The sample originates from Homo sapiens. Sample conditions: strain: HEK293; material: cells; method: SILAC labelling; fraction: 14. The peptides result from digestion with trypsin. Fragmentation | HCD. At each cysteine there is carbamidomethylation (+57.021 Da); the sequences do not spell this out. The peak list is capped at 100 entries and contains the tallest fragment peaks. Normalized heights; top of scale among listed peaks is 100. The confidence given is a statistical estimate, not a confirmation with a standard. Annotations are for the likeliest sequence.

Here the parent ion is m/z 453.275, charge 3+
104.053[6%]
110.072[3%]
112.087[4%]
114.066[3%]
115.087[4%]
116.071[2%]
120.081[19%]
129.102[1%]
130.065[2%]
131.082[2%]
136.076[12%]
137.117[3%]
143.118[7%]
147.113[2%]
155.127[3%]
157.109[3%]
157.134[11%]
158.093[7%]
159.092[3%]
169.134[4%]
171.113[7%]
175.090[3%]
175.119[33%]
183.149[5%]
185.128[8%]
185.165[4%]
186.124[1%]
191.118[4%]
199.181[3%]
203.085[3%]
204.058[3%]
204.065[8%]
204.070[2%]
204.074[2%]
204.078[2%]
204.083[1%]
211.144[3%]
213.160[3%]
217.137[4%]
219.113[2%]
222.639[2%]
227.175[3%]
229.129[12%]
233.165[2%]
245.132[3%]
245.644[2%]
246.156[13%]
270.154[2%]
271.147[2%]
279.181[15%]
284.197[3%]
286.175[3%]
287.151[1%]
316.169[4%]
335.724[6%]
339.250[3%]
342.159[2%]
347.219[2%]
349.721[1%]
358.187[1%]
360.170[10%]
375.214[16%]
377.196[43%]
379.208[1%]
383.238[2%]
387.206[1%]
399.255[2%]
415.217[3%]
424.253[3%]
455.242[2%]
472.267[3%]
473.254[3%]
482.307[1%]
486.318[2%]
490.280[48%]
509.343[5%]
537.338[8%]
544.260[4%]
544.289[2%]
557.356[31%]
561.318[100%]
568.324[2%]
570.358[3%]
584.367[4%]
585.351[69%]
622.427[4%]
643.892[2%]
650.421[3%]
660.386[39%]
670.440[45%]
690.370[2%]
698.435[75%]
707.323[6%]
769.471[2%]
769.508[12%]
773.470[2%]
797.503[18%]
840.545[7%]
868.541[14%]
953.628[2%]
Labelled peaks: 175.119 is y1 +R; 246.156 is y2 +A; 377.196 is y3 +M; 490.280 is y4 +L; 245.644 is y4(2+); 561.318 is y5 +A; 660.386 is y6 +V; 773.470 is y7 +I; 570.358 is y10(2+) +RPI; 643.892 is y11(2+) +F; 219.113 is b2 +AF; 375.214 is b3 +R; 472.267 is b4 +P; 585.351 is b5 +I; 698.435 is b6 +I; 349.721 is b6(2+); 797.503 is b7 +V; 399.255 is b7(2+); 868.541 is b8 +A; 157.109 is y1-18; 158.093 is y1-17; 229.129 is y2-17; 360.170 is y3-17; 473.254 is y4-17; 544.289 is y5-17; 358.187 is b3-17; 455.242 is b4-17; 568.324 is b5-17; 482.307 is b9-18(2+); 191.118 is a2; 347.219 is a3; 557.356 is a5; 670.440 is a6; 769.508 is a7; 840.545 is a8; 143.118 is int. VA-28; 157.134 is int. AL-28; 171.113 is int. VA; 175.090 is int. MA-28; 183.149 is int. PI-28; 185.128 is int. AL; 185.165 is int. IV-28; 199.181 is int. II-28; 203.085 is int. MA; 211.144 is int. PI; 213.160 is int. IV; 217.137 is int. LM-28; 227.175 is int. II; 245.132 is int. LM; 284.197 is int. IVA; 316.169 is int. ALM; 387.206 is int. ALMA; 104.053 is immonium M; 112.087 is immonium R-17; 120.081 is immonium F
Assignment: AFRPIIVALMAR
Match confidence: 0.99
Calculated monoisotopic mass: 1356.8064 Da | Bond coverage: 11 of 11 | Source protein: All trans-polyprenyl-diphosphate synthase PDSS1 (PDSS1, Q5T2R2) | Order not fixed by the main ion series: none